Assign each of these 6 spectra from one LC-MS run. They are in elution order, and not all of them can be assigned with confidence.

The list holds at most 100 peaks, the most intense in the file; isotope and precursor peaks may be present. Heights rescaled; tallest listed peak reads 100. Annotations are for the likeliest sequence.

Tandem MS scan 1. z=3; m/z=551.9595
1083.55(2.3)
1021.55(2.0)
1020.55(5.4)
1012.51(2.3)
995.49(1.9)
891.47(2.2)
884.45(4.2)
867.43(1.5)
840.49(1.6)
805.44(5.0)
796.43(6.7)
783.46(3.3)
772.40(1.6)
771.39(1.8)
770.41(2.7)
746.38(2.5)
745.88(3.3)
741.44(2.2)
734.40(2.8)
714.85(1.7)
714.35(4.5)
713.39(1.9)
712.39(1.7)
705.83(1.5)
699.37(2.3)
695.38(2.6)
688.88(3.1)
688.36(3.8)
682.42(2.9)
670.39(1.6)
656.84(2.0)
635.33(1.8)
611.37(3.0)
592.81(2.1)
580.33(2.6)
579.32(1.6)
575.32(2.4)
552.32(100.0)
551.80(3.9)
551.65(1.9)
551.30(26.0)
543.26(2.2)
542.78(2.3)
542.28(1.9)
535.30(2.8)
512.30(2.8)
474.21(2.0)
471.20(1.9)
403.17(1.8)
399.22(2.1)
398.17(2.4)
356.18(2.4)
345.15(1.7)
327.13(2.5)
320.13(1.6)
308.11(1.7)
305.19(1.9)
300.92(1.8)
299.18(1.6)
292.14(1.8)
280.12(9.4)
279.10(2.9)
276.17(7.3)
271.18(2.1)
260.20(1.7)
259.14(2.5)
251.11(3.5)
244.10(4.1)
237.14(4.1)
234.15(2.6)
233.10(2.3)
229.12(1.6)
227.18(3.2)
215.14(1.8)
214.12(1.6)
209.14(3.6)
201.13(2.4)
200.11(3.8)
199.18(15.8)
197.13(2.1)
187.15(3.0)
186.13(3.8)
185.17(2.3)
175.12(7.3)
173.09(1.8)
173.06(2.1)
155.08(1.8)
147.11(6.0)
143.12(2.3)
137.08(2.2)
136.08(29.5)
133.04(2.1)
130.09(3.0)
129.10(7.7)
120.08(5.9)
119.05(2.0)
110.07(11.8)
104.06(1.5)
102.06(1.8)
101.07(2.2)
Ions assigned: [(147.11, "y1 +K"), (260.20, "y2 +I"), (699.37, "y5 +MNH[+57.0215]"), (1012.51, "y8 +QNA"), (1083.55, "y9 +A"), (542.28, "y9++"), (592.81, "y10++ +T"), (656.84, "y12++ +GA"), (714.35, "y13++ +D"), (227.18, "b2 +II"), (770.41, "b8"), (884.45, "b9 +N"), (129.10, "y1-H2O"), (130.09, "y1-NH3"), (995.49, "y8-NH3"), (705.83, "y13-NH3++"), (867.43, "b9-NH3"), (745.88, "b14-NH3++"), (199.18, "a2"), (244.10, "int(DGA)"), (345.15, "int(DGAT)"), (101.07, "imm(Q)"), (104.06, "imm(M)"), (110.07, "imm(H)"), (542.78, "y9++ isotope"), (714.85, "y13++ isotope"), (746.38, "b14-NH3++ isotope")]
Leading candidate: IIDGATAQNAMNH[+57.0215]IK (confidence 0.65); or IIDGATAQNAM[+57.0215]NHIK (confidence 0.10)

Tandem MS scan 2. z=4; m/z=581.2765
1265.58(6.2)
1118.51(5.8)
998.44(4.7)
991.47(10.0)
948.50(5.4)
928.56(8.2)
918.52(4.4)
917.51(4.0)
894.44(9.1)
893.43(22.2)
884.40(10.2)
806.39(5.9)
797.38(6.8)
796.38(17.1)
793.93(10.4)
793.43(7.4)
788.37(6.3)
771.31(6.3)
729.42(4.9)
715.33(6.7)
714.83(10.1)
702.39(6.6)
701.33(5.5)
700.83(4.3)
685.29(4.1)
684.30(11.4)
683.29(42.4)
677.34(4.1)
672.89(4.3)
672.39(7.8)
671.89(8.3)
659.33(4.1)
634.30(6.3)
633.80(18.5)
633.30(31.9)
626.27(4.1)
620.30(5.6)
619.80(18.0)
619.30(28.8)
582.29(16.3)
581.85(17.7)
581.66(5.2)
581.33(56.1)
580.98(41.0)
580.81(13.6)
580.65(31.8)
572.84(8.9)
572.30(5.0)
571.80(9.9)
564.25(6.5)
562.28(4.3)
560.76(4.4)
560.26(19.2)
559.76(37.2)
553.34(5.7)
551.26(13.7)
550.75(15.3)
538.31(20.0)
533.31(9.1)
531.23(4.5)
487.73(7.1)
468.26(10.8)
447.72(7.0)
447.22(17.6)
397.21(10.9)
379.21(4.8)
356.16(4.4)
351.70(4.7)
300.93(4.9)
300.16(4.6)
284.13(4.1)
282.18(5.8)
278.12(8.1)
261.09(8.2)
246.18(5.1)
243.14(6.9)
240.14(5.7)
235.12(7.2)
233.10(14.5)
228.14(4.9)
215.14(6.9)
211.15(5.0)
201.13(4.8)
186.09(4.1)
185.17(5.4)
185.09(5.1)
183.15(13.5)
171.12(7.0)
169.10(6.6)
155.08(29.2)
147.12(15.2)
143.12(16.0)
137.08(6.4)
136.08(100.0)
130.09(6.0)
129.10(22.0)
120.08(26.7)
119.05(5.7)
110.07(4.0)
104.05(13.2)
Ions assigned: [(147.12, "y1 +K"), (379.21, "y3 +TM"), (626.27, "y5 +SC[+57.0215]"), (683.29, "y6 +G"), (796.38, "y7 +L"), (893.43, "y8 +P"), (447.22, "y8++"), (201.13, "b2 +LS"), (487.73, "b9++"), (1118.51, "b11 +SG"), (559.76, "b11++"), (1265.58, "b12 +F"), (633.30, "b12++"), (714.83, "b13++ +Y"), (129.10, "y1-H2O"), (130.09, "y1-NH3"), (550.75, "b11-H2O++"), (143.12, "int(LG-CO)"), (171.12, "int(LG)"), (183.15, "int(PL-CO)"), (211.15, "int(PL)"), (233.10, "int(TM)"), (104.05, "imm(M)"), (110.07, "imm(H)"), (120.08, "imm(F)"), (136.08, "imm(Y)"), (137.08, "imm(Y) isotope"), (447.72, "y8++ isotope"), (551.26, "b11-H2O++ isotope"), (560.26, "b11++ isotope"), (560.76, "b11++ 2nd isotope"), (633.80, "b12++ isotope"), (634.30, "b12++ 2nd isotope"), (684.30, "y6 isotope"), (715.33, "b13++ isotope"), (797.38, "y7 isotope"), (894.44, "y8 isotope")]
Leading candidate: LSNHNHGVDSGFYPLGSC[+57.0215]TMK as its M+1 isotope (confidence 0.99)

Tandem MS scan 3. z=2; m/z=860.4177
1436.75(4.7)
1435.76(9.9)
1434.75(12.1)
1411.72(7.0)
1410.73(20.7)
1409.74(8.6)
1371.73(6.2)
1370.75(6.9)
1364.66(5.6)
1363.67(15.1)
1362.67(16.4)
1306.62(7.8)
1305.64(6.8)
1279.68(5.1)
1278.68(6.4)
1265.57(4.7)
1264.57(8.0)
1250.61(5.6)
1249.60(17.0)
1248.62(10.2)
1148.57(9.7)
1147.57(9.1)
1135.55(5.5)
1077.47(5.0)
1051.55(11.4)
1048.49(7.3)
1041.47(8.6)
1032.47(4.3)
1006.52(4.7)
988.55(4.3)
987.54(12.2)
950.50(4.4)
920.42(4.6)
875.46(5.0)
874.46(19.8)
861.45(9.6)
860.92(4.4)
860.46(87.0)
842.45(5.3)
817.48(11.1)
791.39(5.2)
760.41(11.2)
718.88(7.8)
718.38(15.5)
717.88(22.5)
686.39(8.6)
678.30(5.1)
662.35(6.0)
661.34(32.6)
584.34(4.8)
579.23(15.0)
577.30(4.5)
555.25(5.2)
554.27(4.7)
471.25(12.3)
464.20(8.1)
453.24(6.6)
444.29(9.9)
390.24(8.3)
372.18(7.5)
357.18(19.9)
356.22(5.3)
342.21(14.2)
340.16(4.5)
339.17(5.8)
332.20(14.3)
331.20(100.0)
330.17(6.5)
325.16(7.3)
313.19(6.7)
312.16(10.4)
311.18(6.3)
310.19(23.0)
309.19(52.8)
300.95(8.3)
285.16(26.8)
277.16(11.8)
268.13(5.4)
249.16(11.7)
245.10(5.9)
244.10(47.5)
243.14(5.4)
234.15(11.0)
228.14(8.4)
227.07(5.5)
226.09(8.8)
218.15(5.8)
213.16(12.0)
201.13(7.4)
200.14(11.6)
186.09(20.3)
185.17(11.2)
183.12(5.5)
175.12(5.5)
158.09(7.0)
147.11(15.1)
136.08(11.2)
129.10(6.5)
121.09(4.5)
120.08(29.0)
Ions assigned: [(147.11, "y1 +K"), (234.15, "y2 +S"), (331.20, "y3 +P"), (444.29, "y4 +I"), (661.34, "y6 +GC[+57.0215]"), (760.41, "y7 +V"), (874.46, "y8 +N"), (987.54, "y9 +L"), (1147.57, "y10 +C[+57.0215]"), (1248.62, "y11 +T"), (1305.64, "y12 +G"), (1362.67, "y13 +G"), (244.10, "b2 +EN"), (357.18, "b3 +L"), (129.10, "y1-H2O"), (313.19, "y3-H2O"), (226.09, "b2-H2O"), (227.07, "b2-NH3"), (339.17, "b3-H2O"), (340.16, "b3-NH3"), (554.27, "b6-H2O"), (555.25, "b6-NH3"), (1041.47, "b10-NH3"), (228.14, "int(LGG)"), (285.16, "int(NLG)"), (245.10, "b2 isotope"), (332.20, "y3 isotope"), (662.35, "y6 isotope"), (875.46, "y8 isotope"), (988.55, "y9 isotope"), (1363.67, "y13 isotope"), (1364.66, "y13 2nd isotope")]
Leading candidate: ENLGGTC[+57.0215]LNVGC[+57.0215]IPSK as its M+1 isotope (confidence 0.75)

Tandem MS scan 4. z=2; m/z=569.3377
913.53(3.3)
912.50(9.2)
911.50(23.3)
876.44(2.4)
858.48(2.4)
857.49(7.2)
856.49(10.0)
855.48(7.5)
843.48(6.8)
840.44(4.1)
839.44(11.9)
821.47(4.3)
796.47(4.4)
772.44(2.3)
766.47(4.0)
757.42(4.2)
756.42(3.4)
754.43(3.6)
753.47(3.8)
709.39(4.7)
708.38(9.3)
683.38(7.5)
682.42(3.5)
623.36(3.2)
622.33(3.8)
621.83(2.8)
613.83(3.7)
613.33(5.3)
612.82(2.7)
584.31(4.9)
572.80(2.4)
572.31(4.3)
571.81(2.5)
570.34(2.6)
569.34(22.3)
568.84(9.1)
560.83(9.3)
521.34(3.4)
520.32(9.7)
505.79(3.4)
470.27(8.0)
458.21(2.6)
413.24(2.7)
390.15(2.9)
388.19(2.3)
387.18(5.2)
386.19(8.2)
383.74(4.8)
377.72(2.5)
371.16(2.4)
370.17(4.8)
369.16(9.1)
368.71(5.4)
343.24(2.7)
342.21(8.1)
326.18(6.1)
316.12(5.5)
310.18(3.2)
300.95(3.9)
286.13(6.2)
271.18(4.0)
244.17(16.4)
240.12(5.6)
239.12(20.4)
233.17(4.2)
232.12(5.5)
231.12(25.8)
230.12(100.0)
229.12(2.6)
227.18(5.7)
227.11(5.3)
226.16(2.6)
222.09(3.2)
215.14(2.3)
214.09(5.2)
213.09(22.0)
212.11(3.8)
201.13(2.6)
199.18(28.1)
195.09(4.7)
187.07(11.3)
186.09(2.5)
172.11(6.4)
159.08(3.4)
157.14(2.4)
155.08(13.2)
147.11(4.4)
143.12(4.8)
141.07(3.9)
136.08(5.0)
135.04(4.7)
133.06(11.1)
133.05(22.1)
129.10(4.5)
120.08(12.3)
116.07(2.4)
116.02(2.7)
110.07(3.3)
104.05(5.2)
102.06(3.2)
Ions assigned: [(147.11, "y1 +K"), (244.17, "y2 +P"), (470.27, "y4 +PT[+27.9949]"), (584.31, "y5 +N"), (683.38, "y6 +V"), (796.47, "y7 +I"), (911.50, "y8 +D"), (227.18, "b2 +LI"), (342.21, "b3 +D"), (129.10, "y1-H2O"), (226.16, "y2-H2O"), (199.18, "a2"), (560.83, "prec-NH3++"), (569.34, "prec++"), (912.50, "y8 isotope")]
Leading candidate: LIDIVNPT[+27.9949]PK (confidence 0.90)

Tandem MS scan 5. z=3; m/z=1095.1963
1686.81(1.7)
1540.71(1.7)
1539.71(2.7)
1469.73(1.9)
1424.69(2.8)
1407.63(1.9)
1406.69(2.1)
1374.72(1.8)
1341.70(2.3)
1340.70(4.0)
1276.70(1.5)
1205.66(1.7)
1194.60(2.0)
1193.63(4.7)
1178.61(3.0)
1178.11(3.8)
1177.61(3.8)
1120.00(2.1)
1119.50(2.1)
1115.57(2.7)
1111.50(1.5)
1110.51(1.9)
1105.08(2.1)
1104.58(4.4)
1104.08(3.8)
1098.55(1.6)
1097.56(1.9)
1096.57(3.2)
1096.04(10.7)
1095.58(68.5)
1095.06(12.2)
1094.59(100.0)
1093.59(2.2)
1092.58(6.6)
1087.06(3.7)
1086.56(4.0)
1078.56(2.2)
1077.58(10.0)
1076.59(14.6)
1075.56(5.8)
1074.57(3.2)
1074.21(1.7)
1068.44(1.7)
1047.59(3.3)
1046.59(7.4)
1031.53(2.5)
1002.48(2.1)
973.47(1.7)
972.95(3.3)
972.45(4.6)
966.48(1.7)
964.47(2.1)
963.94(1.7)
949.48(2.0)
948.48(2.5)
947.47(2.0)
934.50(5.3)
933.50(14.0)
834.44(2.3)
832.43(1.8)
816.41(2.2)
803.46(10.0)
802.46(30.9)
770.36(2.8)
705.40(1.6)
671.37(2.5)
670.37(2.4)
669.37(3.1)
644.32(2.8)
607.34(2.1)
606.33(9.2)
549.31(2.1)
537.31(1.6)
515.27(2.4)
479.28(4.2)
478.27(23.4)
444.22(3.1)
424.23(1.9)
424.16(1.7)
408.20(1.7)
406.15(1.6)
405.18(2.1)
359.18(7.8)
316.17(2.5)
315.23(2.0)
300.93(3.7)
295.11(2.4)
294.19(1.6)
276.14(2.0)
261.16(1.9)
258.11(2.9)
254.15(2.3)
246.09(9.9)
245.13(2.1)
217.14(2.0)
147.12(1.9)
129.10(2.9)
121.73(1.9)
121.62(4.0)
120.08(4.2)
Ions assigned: [(147.12, "y1 +K"), (294.19, "y2 +F"), (478.27, "y4 +PS"), (549.31, "y5 +A"), (606.33, "y6 +G"), (705.40, "y7 +V"), (802.46, "y8 +P"), (933.50, "y9 +M"), (1046.59, "y10 +I"), (1193.63, "y11 +M[+15.9949]"), (1340.70, "y12 +F"), (1469.73, "y13 +E"), (246.09, "b2 +MN"), (359.18, "b3 +I"), (1110.51, "b11"), (1424.69, "b14 +NSI"), (1539.71, "b15 +D"), (770.36, "b15++"), (972.45, "b18++ +FQE"), (1119.50, "b20++ +FM[+15.9949]"), (129.10, "y1-H2O"), (1276.70, "y12-CH4SO"), (963.94, "b18-NH3++"), (254.15, "int(PVG)"), (258.11, "int(QE)"), (276.14, "int(FQ)"), (295.11, "int(FM[+15.9949])"), (405.18, "int(FQE)"), (406.15, "int(EFM[+15.9949]-H2O)"), (408.20, "int(FM[+15.9949]I)"), (424.16, "int(EFM[+15.9949])"), (120.08, "imm(F)"), (479.28, "y4 isotope"), (607.34, "y6 isotope"), (803.46, "y8 isotope"), (934.50, "y9 isotope"), (972.95, "b18++ isotope"), (1047.59, "y10 isotope"), (1111.50, "b11 isotope"), (1120.00, "b20++ isotope"), (1341.70, "y12 isotope"), (1540.71, "b15 isotope")]
Leading candidate: MNIINGGSHADNSIDFQEFM[+15.9949]IMPVGAPSFK (confidence 0.99)
Cleavage: one end was not made by the enzyme

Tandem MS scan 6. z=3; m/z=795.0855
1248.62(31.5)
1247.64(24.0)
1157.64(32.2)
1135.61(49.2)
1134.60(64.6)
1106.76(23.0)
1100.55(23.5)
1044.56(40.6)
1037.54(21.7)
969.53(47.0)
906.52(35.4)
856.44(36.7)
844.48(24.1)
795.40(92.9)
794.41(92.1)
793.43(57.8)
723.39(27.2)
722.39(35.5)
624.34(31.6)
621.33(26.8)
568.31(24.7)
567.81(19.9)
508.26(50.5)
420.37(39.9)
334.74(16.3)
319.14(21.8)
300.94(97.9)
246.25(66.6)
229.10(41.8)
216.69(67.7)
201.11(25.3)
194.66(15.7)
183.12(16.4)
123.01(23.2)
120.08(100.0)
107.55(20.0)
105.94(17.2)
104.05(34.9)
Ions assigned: [(508.26, "y4"), (621.33, "y5 +L"), (722.39, "y6 +T"), (793.43, "y7 +A"), (906.52, "y8 +I"), (1037.54, "y9 +M"), (1134.60, "y10 +P"), (567.81, "y10++"), (856.44, "b8"), (969.53, "b9 +I"), (1100.55, "b10 +M"), (1247.64, "b11 +F"), (794.41, "prec+++"), (201.11, "int(PM-CO)"), (229.10, "int(PM)"), (104.05, "imm(M)"), (120.08, "imm(F)"), (568.31, "y10++ isotope"), (723.39, "y6 isotope"), (1135.61, "y10 isotope")]
Leading candidate: ASVYGHLQIMFPMIATLGEFR as its M+2 isotope (confidence 0.99)

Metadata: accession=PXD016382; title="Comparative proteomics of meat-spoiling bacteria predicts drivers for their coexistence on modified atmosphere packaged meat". The sample: material: bacterial cells; medium: meat simulation medium; time: exponential growth phase. Protein cleavage by trypsin. The spectra come from Q Exactive HF-X, and fragmentation was by HCD.